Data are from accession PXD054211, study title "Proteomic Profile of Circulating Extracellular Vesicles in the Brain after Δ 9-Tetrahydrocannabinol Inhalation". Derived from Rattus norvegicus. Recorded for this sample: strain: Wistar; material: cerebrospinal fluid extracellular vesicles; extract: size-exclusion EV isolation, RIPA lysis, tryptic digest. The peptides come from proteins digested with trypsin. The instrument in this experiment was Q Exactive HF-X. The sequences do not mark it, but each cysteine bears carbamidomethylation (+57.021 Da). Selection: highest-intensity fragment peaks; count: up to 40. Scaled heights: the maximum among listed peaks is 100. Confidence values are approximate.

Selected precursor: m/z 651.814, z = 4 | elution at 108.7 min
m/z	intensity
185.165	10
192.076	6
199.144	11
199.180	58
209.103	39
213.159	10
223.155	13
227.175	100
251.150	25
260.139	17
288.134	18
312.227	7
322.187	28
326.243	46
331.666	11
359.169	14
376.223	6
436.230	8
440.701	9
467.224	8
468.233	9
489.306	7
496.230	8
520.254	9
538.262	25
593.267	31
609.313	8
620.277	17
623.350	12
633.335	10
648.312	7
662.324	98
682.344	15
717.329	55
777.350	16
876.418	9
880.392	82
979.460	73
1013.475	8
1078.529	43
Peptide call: GT(-18.01)FAHLSELHCDKLHVDPENFR (moderate, 65%) or GTFAHLS(-18.01)ELHCDKLHVDPENFR (very low, 5%) or GTFAHLSELHCD(-18.01)KLHVDPENFR (very low, 5%)
The doubt is over which residue is modified.
Assigned peaks, assuming the first: 662.324 = y5; 322.187 = y2; 288.134 = b3; 260.139 = a3; 777.350 = y6; 359.169 = b4; 331.666 = y5^2+; 468.233 = a5; 876.418 = y7; 436.230 = y3; 496.230 = b5; 467.224 = int(HLSE); 1013.475 = y8; 609.313 = b6; 648.312 = b17^3+